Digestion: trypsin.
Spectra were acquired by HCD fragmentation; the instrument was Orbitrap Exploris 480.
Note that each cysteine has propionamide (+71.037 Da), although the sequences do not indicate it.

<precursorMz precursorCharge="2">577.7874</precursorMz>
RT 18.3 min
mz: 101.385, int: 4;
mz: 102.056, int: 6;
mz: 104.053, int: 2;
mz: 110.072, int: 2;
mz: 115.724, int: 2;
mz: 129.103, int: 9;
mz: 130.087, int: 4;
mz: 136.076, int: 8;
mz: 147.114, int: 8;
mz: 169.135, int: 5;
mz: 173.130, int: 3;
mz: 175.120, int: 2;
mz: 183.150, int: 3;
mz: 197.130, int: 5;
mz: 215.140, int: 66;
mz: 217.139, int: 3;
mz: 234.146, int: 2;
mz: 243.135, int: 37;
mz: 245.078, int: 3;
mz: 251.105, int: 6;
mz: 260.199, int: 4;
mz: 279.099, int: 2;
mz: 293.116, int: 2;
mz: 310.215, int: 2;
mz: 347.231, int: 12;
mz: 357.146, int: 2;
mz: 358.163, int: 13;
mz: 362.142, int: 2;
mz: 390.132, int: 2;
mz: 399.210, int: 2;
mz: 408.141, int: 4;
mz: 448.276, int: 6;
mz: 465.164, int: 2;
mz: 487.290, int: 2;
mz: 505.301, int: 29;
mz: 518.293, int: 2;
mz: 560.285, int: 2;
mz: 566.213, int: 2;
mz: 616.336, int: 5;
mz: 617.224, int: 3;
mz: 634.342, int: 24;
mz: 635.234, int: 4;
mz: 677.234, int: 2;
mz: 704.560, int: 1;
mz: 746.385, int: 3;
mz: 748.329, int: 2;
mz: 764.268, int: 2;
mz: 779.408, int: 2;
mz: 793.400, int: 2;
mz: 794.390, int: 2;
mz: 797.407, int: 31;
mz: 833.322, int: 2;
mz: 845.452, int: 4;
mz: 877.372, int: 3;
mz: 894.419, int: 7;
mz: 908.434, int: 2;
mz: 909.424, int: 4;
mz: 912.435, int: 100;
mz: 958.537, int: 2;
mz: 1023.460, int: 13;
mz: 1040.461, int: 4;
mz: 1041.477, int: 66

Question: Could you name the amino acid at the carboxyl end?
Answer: It is lysine (K).

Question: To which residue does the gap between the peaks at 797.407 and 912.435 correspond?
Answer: The residue matching the gap of 115.028 is aspartate (D), residue mass 115.027.

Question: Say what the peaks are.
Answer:
- 147.114: y1
- 260.199: y2
- 347.231: y3
- 448.276: y4
- 505.301: y5
- 634.342: y6
- 797.407: y7
- 399.210: y7²⁺
- 912.435: y8
- 1041.477: y9
- 243.135: b2
- 358.163: b3
- 129.103: y1-H2O
- 130.087: y1-NH3
- 487.290: y5-H2O
- 616.336: y6-H2O
- 894.419: y8-H2O
- 1023.460: y9-H2O
- 877.372: b8-H2O
- 215.140: a2
- 245.078: int ED
- 251.105: int DY-CO
- 279.099: int DY
- 293.116: int YE
- 390.132: int EDY-H2O
- 408.141: int EDY
- 465.164: int DYEG
- 102.056: Imm-E
- 136.076: Imm-Y

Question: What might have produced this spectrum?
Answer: IEDYEGTSLK
Certainty: very high

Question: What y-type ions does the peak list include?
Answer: y1, y2, y3, y4, y5, y6, y7, y8 and y9.

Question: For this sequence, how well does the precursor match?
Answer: Computed m/z 577.7824, giving +8.6 ppm error.

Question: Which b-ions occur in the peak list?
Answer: b2 and b3.

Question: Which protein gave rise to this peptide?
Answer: Iron-sulfur cluster carrier protein (SAMN02745219_03435, A0A1M6MHC4, Desulfofundulus thermosubterraneus), residues 258 to 267.